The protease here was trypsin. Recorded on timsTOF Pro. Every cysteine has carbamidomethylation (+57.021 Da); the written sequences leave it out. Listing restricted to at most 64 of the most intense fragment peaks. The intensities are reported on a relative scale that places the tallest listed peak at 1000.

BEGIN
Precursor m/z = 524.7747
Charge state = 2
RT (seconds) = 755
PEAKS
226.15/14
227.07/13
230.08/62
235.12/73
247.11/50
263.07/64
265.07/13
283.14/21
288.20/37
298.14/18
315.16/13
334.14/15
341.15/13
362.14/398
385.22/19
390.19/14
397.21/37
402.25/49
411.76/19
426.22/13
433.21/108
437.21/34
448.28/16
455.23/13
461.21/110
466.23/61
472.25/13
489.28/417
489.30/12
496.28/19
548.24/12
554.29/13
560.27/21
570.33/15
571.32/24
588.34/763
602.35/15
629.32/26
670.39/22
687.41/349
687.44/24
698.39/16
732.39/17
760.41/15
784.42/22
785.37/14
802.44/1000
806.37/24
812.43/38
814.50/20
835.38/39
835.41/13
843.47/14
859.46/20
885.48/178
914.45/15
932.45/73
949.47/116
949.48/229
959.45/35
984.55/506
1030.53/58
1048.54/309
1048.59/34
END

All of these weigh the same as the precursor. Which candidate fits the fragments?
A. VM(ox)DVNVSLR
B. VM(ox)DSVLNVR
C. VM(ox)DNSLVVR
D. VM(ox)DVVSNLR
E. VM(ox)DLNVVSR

Answer: D
The number of matched b and y ions is 8 for A, 6 for B, 5 for C, 11 for D and 5 for E.

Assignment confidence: 99%
Matched peaks: y7+ (802.44); y5+ (588.34); y4+ (489.28); b3+ (362.14); y6+ (687.41); precursor+ (1048.54); y8+ (949.48); y8-CH4SO+ (885.48); b4+ (461.21); a4+ (433.21); y8-NH3+ (932.45); y8-H2O++ (466.23); b2+ (247.11); y3+ (402.25); y2+ (288.20); b4-CH4SO+ (397.21); y5-NH3+ (571.32); y6-NH3+ (670.39); y7-H2O+ (784.42); b5+ (560.27); y3-NH3+ (385.22); b5-CH4SO+ (496.28); a3+ (334.14); y5-H2O+ (570.33); int(SNL) (315.16); y4-NH3+ (472.25)